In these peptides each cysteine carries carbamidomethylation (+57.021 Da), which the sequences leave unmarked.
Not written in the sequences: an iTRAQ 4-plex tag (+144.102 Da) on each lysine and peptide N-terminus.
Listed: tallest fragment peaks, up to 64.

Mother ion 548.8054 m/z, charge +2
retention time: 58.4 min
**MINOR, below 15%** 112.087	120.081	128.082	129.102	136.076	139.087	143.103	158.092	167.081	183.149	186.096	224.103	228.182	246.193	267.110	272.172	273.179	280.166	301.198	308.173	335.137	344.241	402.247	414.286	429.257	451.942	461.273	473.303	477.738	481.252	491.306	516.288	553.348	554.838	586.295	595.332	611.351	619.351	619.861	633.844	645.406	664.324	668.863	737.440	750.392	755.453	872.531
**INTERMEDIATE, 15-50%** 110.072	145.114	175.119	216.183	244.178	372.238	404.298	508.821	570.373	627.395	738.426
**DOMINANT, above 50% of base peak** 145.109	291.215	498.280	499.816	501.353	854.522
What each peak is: 145.109: intact tag, 216.183: a1, 244.178: b1, 291.215: y1, 344.241: a2, 372.238: b2, 404.298: y2, 429.257: b3, 498.280: b4-H3PO4, 499.816: p-H3PO4++, 501.353: y3, 570.373: y4-H3PO4, 595.332: b5-H3PO4, 627.395: y5-H3PO4, 755.453: y6-H3PO4
Match: VQGS[Phospho]PLK
Posterior probability: 99%
Other contenders: -
Bond coverage: 6 of 6 | Protein's organism: Mus musculus | Observed mass: 1095.596 Da | Order not shown by the fragments: none

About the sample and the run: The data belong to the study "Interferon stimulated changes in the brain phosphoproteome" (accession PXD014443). The specimen is from Mus musculus. Experimental condition: material: primary astrocytes; extract: singly phosphorylated peptides; fraction: 2. The peptides result from digestion with trypsin. The peptides were measured on Q Exactive.